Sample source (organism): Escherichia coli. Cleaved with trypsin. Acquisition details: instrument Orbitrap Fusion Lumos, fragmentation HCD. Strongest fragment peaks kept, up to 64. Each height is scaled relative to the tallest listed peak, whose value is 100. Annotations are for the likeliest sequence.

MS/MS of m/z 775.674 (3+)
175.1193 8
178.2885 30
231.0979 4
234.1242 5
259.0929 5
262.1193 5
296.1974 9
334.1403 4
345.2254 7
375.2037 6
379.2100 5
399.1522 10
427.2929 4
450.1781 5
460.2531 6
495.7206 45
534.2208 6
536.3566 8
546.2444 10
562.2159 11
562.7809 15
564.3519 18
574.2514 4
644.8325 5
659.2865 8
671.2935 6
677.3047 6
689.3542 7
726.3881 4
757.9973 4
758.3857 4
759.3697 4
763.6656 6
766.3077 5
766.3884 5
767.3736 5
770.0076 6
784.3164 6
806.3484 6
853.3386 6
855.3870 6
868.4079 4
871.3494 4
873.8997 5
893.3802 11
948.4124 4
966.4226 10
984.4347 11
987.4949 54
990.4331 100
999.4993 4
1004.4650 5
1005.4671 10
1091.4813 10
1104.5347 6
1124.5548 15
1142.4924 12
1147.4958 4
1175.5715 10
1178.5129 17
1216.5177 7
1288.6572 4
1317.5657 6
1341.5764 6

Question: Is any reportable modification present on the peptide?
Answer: Yes. Modification entry: carbamidomethylation on C18.

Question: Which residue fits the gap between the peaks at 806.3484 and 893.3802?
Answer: Here the gap is 87.0318, a match for serine (S) with its residue mass of 87.0320.

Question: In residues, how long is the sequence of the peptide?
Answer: It contains 20 residues.

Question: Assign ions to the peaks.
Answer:
y1+: 175.1193
y3+: 450.1781
y5+: 677.3047
y6+: 806.3484
y7+: 893.3802
y8+: 990.4331
y8++: 495.7206
y9+: 1091.4813
y9++: 546.2444
y10+: 1178.5129
y11+: 1341.5764
y11++: 671.2935
b2+: 259.0929
b7+: 784.3164
b8+: 871.3494
b9+: 984.4347
b10+: 1147.4958
b4-H2O+: 399.1522
b5-H2O+: 562.2159
b7-H2O+: 766.3077
b8-H2O+: 853.3386
b9-H2O+: 966.4226
b11-H2O+: 1216.5177
b12-H2O+: 1317.5657
a2+: 231.0979

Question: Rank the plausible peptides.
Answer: EETGYGFSLYSTPSENLC(cam)DR
ID confidence: 99%

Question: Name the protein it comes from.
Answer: Anaerobic ribonucleoside-triphosphate reductase (nrdD, P28903), residues 533 to 552.

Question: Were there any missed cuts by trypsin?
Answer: None present.

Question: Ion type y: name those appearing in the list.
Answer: y1, y3, y5, y6, y7, y8, y9, y10 and y11.

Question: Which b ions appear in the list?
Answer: b2, b7, b8, b9 and b10.